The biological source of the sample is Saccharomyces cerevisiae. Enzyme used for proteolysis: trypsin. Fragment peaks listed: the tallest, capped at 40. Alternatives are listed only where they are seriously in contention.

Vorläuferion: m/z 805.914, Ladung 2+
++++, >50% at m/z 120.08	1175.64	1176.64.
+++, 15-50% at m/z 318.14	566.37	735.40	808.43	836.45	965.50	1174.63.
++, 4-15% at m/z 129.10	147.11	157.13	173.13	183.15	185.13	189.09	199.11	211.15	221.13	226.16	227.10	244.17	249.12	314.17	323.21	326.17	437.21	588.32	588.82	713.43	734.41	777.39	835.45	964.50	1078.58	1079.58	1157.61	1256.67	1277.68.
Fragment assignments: 120.08 is imm F, 189.09 is b2, 318.14 is b3-18, 437.21 is b4, 734.41 is y5, 835.45 is y6, 964.50 is y7, 1157.61 is y9-17, 1174.63 is y9
Matches:
#1 STFTPLETPWYLR | 0.90
Chemical formula: C77H111N17O21 | Explained intensity: 26% | Backbone bonds with an ion: 5 of 12 | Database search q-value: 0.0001 | Protein: ATPase synthesis protein 25, mitochondrial (ATP25, Q03153) | Neutral mass: 1609.813 Da